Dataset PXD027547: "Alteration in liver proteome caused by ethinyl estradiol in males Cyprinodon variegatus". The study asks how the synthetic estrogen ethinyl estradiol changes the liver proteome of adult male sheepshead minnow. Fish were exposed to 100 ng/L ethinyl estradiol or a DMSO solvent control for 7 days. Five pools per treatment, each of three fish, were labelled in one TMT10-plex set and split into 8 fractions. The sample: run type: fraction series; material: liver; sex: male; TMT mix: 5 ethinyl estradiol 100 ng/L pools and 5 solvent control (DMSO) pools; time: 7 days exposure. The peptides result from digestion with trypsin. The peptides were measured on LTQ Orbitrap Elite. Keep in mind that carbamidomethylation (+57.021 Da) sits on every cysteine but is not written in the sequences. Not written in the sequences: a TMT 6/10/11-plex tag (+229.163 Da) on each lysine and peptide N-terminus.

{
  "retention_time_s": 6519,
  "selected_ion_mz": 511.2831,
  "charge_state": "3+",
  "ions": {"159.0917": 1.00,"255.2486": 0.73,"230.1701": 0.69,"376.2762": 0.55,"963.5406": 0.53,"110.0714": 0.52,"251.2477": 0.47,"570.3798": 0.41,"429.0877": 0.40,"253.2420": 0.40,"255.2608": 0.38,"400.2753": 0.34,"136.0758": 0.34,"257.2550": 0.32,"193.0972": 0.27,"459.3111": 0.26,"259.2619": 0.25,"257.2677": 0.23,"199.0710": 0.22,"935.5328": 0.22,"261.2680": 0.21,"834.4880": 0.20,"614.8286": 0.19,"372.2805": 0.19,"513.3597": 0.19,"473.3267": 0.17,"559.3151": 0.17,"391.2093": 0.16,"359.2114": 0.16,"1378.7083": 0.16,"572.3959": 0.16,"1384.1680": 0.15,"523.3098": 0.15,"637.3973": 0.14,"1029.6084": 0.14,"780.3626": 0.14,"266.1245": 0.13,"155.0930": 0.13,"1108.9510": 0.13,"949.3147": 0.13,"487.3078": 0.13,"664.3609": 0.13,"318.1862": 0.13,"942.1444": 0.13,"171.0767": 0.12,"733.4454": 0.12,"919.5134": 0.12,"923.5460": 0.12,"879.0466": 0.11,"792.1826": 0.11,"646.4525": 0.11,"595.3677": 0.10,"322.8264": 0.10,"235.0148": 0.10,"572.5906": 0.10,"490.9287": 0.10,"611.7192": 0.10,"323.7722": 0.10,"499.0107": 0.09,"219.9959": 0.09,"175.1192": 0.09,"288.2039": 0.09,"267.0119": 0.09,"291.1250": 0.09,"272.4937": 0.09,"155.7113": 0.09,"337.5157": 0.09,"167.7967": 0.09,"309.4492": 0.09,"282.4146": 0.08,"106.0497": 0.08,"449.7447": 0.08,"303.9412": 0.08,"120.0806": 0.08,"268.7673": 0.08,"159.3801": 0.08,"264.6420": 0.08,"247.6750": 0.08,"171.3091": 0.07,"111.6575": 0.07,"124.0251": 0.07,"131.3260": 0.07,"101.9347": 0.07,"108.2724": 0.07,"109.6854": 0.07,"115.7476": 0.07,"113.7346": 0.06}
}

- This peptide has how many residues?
  The peptide is 12 residues long.

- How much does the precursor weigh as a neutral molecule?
  It is 1530.827 Da, since (m/z − 1.00728) × 3 gives that value.

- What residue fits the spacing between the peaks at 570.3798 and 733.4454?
  The step is 163.0656; tyrosine (Y) has residue mass 163.0633 and matches it.

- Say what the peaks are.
  106.0497,y1
400.2753,b2
513.3597,b3
570.3798,b4
733.4454,b5
834.4880,b6
963.5406,b7
614.8286,b9^2
664.3609,b10^2
372.2805,a2
935.5328,a7
110.0714,Imm-H
136.0758,Imm-Y
230.1701,whole tag

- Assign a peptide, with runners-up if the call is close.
  GILGYTEHQVVS
Confidence: 0.99

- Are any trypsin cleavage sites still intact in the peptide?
  There are none.

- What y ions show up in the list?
  y1.